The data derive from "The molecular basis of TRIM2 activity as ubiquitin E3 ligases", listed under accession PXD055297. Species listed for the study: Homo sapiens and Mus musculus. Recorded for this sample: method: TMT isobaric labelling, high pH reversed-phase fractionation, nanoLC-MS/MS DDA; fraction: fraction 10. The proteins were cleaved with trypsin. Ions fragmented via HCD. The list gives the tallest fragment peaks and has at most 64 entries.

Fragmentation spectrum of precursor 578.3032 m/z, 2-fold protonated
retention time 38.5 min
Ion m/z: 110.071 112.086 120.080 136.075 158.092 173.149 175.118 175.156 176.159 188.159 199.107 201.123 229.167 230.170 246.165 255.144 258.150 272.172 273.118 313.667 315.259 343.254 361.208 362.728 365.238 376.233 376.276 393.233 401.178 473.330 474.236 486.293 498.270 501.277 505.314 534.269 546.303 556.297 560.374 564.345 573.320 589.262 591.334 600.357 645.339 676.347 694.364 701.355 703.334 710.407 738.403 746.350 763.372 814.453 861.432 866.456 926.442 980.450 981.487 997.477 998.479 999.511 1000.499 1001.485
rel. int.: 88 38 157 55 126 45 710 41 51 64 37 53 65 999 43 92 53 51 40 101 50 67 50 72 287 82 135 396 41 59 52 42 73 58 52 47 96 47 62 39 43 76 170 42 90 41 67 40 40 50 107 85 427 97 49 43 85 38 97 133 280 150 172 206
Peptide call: [TMT6plex]-YPTFQDR
Confidence: 95%
Mods: a TMT 6/10/11-plex tag on the N-terminus
Chemical formula: C50[13C]4H79N12[15N]O15
Monoisotopic mass: 1154.5923 Da
Backbone bonds with an ion: 5 of 6
Observed mass: 1154.592 Da
Order not shown by the fragments: P2-T3
Assigned peaks: whole tag at 230.170, y1 at 175.118, y6 at 763.372, b1 at 393.233, a1 at 365.238, b3 at 591.334, imm(F) at 120.080, y1-17 at 158.092, b4 at 738.403, b6 at 981.487, y6-17 at 746.350, int(PTFQD) at 589.262, imm(Y) at 136.075, int(PTFQ) at 474.236, a4 at 710.407, b3-18 at 573.320, b5 at 866.456, y3-17 at 401.178, y2-17 at 273.118, imm(R-17) at 112.086